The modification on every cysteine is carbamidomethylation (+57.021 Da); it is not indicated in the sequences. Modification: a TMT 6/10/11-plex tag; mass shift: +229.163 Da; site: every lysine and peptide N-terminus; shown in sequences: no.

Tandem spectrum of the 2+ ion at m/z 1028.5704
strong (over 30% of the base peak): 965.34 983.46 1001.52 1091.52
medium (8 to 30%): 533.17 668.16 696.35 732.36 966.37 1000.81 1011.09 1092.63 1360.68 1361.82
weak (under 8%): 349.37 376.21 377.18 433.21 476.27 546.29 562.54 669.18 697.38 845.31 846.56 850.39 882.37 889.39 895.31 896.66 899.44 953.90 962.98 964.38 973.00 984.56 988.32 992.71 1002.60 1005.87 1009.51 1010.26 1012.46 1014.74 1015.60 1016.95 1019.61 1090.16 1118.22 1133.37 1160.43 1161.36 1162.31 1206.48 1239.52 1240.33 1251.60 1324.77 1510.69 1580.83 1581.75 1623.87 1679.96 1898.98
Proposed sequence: FVGYPGDPVYWLGK (confident)
Modified residues: only the fixed ones | Calculated mass: 2055.1235 Da | Explained intensity: 47% | Cleavages seen: 11 of 13 | Protein match: Anoctamin-6 (ANO6, Q4KMQ2) | Location: 576-589 | Neutral mass: 2055.126 Da
Annotated peaks:
1091.52 y7
965.34 b7
1360.68 y10
696.35 b4
1092.63 y7 13C
1361.82 y10 13C
966.37 b7 13C
533.17 b3
732.36 y4
476.27 b2
1580.83 y12
377.18 b1
433.21 y2
376.21 y1
895.31 y5
546.29 y3
697.38 b4 13C
1679.96 y13
1581.75 y12 13C
1019.61 precursor-H2O++
1623.87 b12
850.39 b6
1510.69 b11

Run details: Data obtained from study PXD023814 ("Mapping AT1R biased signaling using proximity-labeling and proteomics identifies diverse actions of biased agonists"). Species of origin: Homo sapiens. Conditions of this sample: material: cells (streptavidin-enriched proximity-labeled proteins); genotype: doxycycline-inducible AT1R-APEX overexpression; extract: biotin-streptavidin enrichment; method: TMT multiplexed labeling, Orbitrap. Digested with trypsin. Dissociation method: CID. Fragment masses are of low resolution, good to about 0.5 m/z.